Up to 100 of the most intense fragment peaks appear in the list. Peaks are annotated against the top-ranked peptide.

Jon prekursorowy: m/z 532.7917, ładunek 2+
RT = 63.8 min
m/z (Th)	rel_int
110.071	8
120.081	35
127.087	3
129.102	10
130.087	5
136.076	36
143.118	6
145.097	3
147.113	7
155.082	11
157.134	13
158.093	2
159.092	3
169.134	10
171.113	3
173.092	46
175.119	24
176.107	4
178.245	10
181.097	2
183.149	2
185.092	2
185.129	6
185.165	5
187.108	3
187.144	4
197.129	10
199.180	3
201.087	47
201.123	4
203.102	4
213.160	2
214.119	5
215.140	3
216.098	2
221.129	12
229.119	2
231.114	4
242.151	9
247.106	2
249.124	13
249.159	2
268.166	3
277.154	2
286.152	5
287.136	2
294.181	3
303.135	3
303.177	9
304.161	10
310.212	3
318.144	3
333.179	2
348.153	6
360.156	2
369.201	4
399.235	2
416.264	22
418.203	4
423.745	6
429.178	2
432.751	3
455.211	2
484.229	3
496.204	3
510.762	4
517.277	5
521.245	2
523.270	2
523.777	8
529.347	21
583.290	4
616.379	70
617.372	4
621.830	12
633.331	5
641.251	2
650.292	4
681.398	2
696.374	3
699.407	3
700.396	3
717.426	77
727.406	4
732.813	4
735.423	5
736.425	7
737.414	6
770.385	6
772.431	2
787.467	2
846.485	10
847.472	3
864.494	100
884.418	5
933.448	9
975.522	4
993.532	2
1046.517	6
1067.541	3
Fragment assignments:
175.119: y1
303.177: y2
416.264: y3
529.347: y4
616.379: y5
717.426: y6
864.494: y7
432.751: y7^2
993.532: y8
201.087: b2
348.153: b3
158.093: y1-NH3
286.152: y2-NH3
399.235: y3-NH3
700.396: y6-NH3
846.485: y7-H2O
847.472: y7-NH3
423.745: y7-H2O^2
975.522: y8-H2O
173.092: a2
201.123: int SL
221.129: int FT-CO
231.114: int FT-H2O
242.151: int LQ
249.124: int FT
120.081: immonium F
Rank 1: AEFTSLLQR, 99%
Modifications: none | Elemental formula: C47H77N13O15 | Explained intensity: 60% | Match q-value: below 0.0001 | Measured neutral mass: 1063.569 Da

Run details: Organism(s): Moorella thermoacetica ATCC 39073. Experimental condition: strain: ATCC 39073. Proteins were cut into peptides with trypsin. Note that the data were acquired on Orbitrap Fusion Lumos with HCD fragmentation.